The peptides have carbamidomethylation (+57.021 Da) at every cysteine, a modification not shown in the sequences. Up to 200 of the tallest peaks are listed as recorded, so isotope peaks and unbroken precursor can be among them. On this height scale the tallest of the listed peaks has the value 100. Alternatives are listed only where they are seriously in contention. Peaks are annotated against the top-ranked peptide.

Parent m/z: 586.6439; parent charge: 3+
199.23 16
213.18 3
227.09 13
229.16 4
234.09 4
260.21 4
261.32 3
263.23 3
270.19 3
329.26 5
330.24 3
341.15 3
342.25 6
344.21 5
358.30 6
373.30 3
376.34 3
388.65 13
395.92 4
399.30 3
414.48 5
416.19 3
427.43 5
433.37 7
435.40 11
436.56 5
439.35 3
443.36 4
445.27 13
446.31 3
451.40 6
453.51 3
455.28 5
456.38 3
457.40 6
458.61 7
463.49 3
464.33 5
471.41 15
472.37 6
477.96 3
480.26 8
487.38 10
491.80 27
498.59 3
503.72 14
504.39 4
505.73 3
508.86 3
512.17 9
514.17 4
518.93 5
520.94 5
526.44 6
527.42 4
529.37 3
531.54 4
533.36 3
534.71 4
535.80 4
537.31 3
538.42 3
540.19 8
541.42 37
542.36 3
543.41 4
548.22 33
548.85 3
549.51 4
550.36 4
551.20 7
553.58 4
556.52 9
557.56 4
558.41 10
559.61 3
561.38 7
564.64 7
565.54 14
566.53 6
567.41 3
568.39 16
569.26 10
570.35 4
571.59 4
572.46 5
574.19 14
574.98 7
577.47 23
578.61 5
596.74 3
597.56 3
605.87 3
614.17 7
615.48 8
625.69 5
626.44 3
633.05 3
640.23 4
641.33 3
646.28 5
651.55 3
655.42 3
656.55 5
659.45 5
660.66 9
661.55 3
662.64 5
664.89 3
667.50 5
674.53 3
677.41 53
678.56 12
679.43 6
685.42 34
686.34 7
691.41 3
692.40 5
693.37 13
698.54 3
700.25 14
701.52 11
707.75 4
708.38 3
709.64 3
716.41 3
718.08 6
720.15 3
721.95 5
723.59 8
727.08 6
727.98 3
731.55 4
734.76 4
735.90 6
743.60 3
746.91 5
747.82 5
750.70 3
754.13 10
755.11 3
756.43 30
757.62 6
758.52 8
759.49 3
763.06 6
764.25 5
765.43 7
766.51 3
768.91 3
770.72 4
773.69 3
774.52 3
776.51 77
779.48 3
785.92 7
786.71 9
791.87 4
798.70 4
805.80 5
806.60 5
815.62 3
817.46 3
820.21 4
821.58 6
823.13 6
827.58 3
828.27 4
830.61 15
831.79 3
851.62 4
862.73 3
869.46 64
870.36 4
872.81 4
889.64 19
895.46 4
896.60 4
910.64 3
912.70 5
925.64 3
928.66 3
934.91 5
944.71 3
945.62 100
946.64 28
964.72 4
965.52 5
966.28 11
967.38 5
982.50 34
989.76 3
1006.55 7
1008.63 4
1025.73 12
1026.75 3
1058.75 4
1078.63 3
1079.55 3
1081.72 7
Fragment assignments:
y7	776.51
b8	869.46
y6	677.41
b10^2	541.42
b6	685.42
b9	982.50
y5	548.22
b7	756.43
b9^2	491.80
y8	889.64
y8^2	445.27
y6 M+1	678.56
b8^2	435.40
b14-18^2	754.13
b5	556.52
b10	1081.72
b6 M+1	686.34
b7 M+1	757.62
b3	358.30
b5 M+1	557.56
b8 M+1	870.36
Top hit: LDEVVEALIVEDQASK (prob. 0.99)
Chemical formula: C76H128N18O29
Monoisotopic mass: 1756.9095 Da
Intensity explained: 32%
Bonds covered: 8 of 15
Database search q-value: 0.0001
Protein's organism: Bacillus subtilis
Observed mass: 1756.910 Da

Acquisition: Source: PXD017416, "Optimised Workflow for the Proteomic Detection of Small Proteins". Source species: Bacillus subtilis subsp. subtilis str. 168. The sample: strain: 168 trp+; material: cells; extract: trypsin digest; method: LTQ Orbitrap Elite, CID. Protease for the digest: trypsin. Fragment ions were generated by CID. Fragment m/z values are accurate only to about 0.5.